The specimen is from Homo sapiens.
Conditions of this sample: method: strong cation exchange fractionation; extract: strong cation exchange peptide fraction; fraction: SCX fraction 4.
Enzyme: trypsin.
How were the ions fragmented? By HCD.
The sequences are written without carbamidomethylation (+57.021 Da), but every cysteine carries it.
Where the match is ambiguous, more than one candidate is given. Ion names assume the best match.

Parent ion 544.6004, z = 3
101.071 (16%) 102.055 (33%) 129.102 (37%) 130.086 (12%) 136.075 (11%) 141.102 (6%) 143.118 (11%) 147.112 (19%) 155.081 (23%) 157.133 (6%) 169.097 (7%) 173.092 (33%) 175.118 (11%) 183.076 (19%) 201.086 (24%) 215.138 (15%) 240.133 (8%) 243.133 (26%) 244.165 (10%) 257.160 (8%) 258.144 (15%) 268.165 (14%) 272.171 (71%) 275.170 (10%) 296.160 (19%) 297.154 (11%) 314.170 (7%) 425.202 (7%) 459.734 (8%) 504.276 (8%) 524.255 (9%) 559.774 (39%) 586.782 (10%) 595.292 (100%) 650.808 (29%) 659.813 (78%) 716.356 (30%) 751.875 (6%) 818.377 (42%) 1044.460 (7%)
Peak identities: 147.112: y(1) +K, 275.170: y(2) +Q, 504.276: y(4) +TQ, 459.734: y(7)(2+) +REE, 524.255: y(8)(2+) +E, 559.774: y(9)(2+) +A, 595.292: y(10)(2+) +A, 659.813: y(11)(2+) +E, 716.356: y(12)(2+) +L, 751.875: y(13)(2+) +A, 201.086: b(2) +EA, 314.170: b(3) +L, 129.102: y(1)-H2O, 130.086: y(1)-NH3, 257.160: y(2)-H2O, 258.144: y(2)-NH3, 586.782: y(10)-NH3(2+), 650.808: y(11)-H2O(2+), 183.076: b(2)-H2O, 296.160: b(3)-H2O, 425.202: b(4)-H2O, 102.055: a(1), 173.092: a(2), 215.138: int LE-CO, 243.133: int LE, 101.071: Imm-Q
Peptide call: EALEAAEREETQQK - near certain, 99%
Modifications: none
Precursor mass error: -0.3 ppm
Intensity explained: 72%
Backbone bonds with an ion: 10 of 13
Organism: Homo sapiens
Neutral mass: 1630.779 Da